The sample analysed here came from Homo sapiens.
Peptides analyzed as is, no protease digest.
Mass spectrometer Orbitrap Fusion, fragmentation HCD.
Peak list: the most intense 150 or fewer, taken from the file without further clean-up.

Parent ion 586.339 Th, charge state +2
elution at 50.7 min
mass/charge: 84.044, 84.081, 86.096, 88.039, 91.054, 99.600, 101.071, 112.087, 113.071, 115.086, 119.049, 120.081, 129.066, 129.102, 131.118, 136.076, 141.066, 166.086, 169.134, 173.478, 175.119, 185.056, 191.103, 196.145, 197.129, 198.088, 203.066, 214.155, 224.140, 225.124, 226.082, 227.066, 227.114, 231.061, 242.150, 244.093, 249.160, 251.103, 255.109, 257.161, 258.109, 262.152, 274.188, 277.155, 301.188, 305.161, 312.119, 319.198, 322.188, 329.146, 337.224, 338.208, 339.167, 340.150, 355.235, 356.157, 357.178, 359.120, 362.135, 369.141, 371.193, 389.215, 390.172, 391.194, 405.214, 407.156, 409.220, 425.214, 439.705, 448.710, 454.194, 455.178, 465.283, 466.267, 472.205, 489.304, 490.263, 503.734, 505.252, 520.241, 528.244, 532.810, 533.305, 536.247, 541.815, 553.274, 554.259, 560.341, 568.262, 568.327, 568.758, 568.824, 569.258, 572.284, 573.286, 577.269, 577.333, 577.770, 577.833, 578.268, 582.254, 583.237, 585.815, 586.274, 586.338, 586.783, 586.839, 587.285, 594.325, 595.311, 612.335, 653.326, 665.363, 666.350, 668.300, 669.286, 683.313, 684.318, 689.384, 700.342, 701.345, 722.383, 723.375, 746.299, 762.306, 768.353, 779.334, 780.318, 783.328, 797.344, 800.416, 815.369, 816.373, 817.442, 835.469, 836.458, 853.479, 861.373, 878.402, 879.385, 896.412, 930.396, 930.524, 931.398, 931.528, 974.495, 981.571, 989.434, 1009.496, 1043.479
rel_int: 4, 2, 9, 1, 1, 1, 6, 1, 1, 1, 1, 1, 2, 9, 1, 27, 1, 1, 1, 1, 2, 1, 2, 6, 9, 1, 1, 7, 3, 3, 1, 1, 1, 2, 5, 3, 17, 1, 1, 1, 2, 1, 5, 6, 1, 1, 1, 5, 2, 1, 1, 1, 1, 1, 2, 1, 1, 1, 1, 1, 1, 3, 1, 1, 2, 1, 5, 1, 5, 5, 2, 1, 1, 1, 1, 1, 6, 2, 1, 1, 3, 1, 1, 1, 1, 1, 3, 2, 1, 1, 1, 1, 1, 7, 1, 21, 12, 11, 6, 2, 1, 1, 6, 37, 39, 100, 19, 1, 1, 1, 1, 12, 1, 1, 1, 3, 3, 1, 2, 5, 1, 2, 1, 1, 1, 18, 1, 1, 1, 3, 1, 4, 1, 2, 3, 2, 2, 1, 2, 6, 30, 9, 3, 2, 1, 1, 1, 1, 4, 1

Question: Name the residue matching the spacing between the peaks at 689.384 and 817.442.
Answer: The gap equals 128.058 and corresponds to glutamine (Q), which has a residue mass of 128.059.

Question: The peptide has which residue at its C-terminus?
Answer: That is alanine (A).

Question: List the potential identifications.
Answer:
#1 QLLQEAGIKTA - 0.99

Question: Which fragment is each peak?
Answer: 191.103 y2, 319.198 y3, 489.304 y5, 560.341 y6, 689.384 y7, 817.442 y8, 409.220 y8(2+), 930.524 y9, 242.150 b2, 355.235 b3, 612.335 b5, 853.479 b8, 981.571 b9, 541.815 b10(2+), 301.188 y3-H2O, 800.416 y8-NH3, 224.140 b2-H2O, 225.124 b2-NH3, 337.224 b3-H2O, 338.208 b3-NH3, 465.283 b4-H2O, 466.267 b4-NH3, 594.325 b5-H2O, 595.311 b5-NH3, 665.363 b6-H2O, 666.350 b6-NH3, 722.383 b7-H2O, 835.469 b8-H2O, 836.458 b8-NH3, 532.810 b10-H2O(2+), 533.305 b10-NH3(2+), 101.071 a1, 214.155 a2, 577.333 prec-H2O(2+), 586.338 prec(2+), 258.109 internal EAG, 329.146 internal QEA, 371.193 internal LQE, 84.044 immonium E-H2O, 84.081 immonium K-NH3, 86.096 immonium L/I, 577.833 prec-H2O(2+)+i, 586.839 prec(2+)+i, 931.528 y9+i
Looks chimeric with: QLDDQYSRF (2+, m/z 586.27): 166.086 y1, 322.188 y2, 357.178 b3, 472.205 b4, 572.284 y4, 700.342 y5, 815.369 y6, 930.396 y7, 1043.479 y8